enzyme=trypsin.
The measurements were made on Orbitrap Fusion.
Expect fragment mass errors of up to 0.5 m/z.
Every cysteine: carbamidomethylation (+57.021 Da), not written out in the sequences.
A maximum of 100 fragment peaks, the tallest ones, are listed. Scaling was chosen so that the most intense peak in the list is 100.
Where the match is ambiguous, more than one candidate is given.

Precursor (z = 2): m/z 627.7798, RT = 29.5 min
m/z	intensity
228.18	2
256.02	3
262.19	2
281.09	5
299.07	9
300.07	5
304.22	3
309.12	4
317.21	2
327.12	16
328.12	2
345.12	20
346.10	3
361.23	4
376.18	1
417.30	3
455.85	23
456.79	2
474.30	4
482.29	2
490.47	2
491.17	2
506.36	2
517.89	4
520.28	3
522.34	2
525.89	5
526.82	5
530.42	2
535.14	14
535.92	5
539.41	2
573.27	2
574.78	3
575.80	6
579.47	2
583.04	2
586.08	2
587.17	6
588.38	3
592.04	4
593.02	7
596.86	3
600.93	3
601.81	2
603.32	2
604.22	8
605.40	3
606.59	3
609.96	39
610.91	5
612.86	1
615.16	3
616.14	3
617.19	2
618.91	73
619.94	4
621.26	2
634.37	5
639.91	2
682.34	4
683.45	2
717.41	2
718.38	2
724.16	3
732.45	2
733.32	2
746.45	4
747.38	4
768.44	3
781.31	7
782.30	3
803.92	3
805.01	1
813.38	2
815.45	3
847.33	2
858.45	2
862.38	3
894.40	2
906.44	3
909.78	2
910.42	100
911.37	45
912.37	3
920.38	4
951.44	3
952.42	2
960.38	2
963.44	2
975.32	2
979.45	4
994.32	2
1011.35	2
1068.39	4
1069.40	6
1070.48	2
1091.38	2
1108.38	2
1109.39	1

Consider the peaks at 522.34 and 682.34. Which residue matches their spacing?
A residue mass of 160.03, that of cysteine (C) with carbamidomethylation, matches the observed gap of 160.00.

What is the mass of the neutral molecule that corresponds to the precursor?
1253.545 Da. Working: subtract the proton mass 1.00728 from the m/z, then multiply by 2.

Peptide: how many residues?
A total of 11 residues.

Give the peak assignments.
522.34 = y4 | 682.34 = y5 +C | 910.42 = y7 +PM | 455.85 = y7^2 | 1068.39 = y9 +GT | 535.14 = y9^2 | 345.12 = b4 | 573.27 = b6 +PM | 1108.38 = b10 | 327.12 = b4-H2O | 862.38 = b8-H2O | 317.21 = a4 | 618.91 = precursor-H2O^2 | 683.45 = y5 13C | 911.37 = y7 13C | 1109.39 = b10 13C

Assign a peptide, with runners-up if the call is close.
ADGTPMCFLDK 0.99